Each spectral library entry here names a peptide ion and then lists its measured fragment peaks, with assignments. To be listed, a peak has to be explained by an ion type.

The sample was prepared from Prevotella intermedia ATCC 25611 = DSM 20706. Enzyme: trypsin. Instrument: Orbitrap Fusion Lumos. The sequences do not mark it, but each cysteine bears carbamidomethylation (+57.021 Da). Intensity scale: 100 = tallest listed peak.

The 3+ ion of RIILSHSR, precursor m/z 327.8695
mass_to_charge 86.10 | h 100 | assignment immonium L/I
mass_to_charge 110.07 | h 66 | assignment immonium H
mass_to_charge 157.11 | h 23 | assignment y1-H2O
mass_to_charge 158.09 | h 18 | assignment y1-NH3
mass_to_charge 175.12 | h 20 | assignment y1
mass_to_charge 200.11 | h 28 | assignment y3^2
mass_to_charge 225.10 | h 21 | assignment int SH
mass_to_charge 242.20 | h 30 | assignment a2
mass_to_charge 245.12 | h 10 | assignment y2-NH3
mass_to_charge 262.15 | h 43 | assignment y2
mass_to_charge 270.19 | h 38 | assignment b2
mass_to_charge 355.28 | h 38 | assignment a3
mass_to_charge 383.28 | h 33 | assignment b3
mass_to_charge 399.21 | h 15 | assignment y3
mass_to_charge 486.24 | h 28 | assignment y4
Confidence: confident, 99%

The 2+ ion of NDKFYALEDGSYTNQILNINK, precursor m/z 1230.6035
mass_to_charge 129.10 | h 100 | assignment y1-H2O
mass_to_charge 136.08 | h 13 | assignment immonium Y
mass_to_charge 147.11 | h 15 | assignment y1
mass_to_charge 200.14 | h 13 | assignment int LN-CO
mass_to_charge 228.13 | h 35 | assignment int LN
mass_to_charge 230.08 | h 20 | assignment b2
mass_to_charge 243.11 | h 11 | assignment int NQ
mass_to_charge 243.14 | h 8 | assignment y2-H2O
mass_to_charge 244.13 | h 34 | assignment y2-NH3
mass_to_charge 261.16 | h 63 | assignment y2
mass_to_charge 283.14 | h 11 | assignment int FY-CO
mass_to_charge 311.14 | h 11 | assignment int FY
mass_to_charge 340.16 | h 20 | assignment b3-H2O
mass_to_charge 341.14 | h 25 | assignment b3-NH3
mass_to_charge 341.22 | h 16 | assignment int ILN
mass_to_charge 344.16 | h 14 | assignment int TNQ
mass_to_charge 356.19 | h 8 | assignment int NQI
mass_to_charge 358.17 | h 39 | assignment b3
mass_to_charge 374.24 | h 25 | assignment y3
mass_to_charge 382.18 | h 18 | assignment int FYA
mass_to_charge 457.24 | h 12 | assignment int TNQI
mass_to_charge 471.26 | h 17 | assignment y4-NH3
mass_to_charge 477.24 | h 14 | assignment a4
mass_to_charge 487.23 | h 56 | assignment b4-H2O
mass_to_charge 488.22 | h 23 | assignment b4-NH3
mass_to_charge 488.28 | h 57 | assignment y4
mass_to_charge 505.24 | h 90 | assignment b4
mass_to_charge 510.27 | h 8 | assignment int KFYA
mass_to_charge 584.34 | h 8 | assignment y5-NH3
mass_to_charge 601.37 | h 59 | assignment y5
mass_to_charge 640.31 | h 13 | assignment a5
mass_to_charge 651.27 | h 9 | assignment b5-NH3
mass_to_charge 668.30 | h 38 | assignment b5
mass_to_charge 714.45 | h 23 | assignment y6
mass_to_charge 739.34 | h 33 | assignment b6
mass_to_charge 824.43 | h 9 | assignment a7
mass_to_charge 825.48 | h 7 | assignment y7-NH3
mass_to_charge 842.51 | h 11 | assignment y7
mass_to_charge 852.42 | h 23 | assignment b7
mass_to_charge 956.55 | h 11 | assignment y8
mass_to_charge 981.47 | h 12 | assignment b8
mass_to_charge 1057.60 | h 16 | assignment y9
mass_to_charge 1079.46 | h 10 | assignment b9-NH3
mass_to_charge 1096.49 | h 15 | assignment b9
mass_to_charge 1220.65 | h 9 | assignment y10
mass_to_charge 1364.71 | h 31 | assignment y12
mass_to_charge 1479.74 | h 17 | assignment y13
mass_to_charge 1608.78 | h 20 | assignment y14
mass_to_charge 1721.86 | h 19 | assignment y15
mass_to_charge 1792.90 | h 16 | assignment y16
mass_to_charge 1955.96 | h 9 | assignment y17
mass_to_charge 1956.96 | h 12 | assignment y17 iso1
Confidence: confident, 99%